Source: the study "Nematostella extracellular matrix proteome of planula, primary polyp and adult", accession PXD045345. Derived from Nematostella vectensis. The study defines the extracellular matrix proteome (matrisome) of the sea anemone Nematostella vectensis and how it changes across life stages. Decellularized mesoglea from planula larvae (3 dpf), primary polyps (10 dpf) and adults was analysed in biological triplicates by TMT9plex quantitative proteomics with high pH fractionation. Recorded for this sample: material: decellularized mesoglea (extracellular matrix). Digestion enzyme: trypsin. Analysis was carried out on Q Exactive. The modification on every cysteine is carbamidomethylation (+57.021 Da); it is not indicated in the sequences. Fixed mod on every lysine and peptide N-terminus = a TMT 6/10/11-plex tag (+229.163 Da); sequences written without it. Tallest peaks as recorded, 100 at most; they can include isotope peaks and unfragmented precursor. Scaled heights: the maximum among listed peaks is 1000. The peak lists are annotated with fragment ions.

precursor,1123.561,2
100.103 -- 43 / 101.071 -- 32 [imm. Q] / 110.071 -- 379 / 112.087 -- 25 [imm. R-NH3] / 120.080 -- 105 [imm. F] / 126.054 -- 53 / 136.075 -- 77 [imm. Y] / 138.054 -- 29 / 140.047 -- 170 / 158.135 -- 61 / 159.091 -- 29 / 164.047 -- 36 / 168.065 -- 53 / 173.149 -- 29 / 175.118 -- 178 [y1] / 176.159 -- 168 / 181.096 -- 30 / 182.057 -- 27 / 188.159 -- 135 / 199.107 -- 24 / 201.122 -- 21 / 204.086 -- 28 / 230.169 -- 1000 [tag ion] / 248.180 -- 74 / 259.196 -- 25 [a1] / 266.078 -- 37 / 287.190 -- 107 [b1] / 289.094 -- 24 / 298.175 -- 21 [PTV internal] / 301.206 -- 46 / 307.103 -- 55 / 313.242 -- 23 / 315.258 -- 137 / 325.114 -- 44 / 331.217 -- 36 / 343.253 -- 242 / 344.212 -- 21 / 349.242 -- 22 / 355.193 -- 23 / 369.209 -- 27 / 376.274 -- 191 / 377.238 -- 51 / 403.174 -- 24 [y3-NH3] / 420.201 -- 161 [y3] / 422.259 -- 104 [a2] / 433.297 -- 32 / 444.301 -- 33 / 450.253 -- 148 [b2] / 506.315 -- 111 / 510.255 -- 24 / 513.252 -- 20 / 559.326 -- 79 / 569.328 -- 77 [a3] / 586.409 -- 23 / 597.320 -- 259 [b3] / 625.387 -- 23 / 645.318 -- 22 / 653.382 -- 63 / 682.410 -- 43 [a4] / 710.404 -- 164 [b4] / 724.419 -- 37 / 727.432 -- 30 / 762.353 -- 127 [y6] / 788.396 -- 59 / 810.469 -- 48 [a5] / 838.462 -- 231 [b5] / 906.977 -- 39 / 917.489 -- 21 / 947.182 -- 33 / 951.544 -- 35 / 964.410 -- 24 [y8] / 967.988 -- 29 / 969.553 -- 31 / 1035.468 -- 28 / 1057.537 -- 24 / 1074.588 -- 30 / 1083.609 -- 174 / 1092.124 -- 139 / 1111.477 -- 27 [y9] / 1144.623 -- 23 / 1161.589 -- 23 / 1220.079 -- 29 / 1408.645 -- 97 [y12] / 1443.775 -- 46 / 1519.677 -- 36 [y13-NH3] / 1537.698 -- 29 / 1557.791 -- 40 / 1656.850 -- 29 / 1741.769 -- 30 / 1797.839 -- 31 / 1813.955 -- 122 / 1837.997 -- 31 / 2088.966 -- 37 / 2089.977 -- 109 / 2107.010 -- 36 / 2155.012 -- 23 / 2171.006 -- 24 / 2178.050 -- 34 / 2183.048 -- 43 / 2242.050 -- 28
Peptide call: GYFIQPTVFSDVQDNMR [99%]
Intensity explained: 42%
Source protein: Aldehyde dehydrogenase domain-containing protein (NEMVEDRAFT_v1g179476, A7RLS5)
Neutral mass: 2245.107 Da
Residues whose order the peaks leave open: P6-V8, S10-D11, V12-D14, N15-M16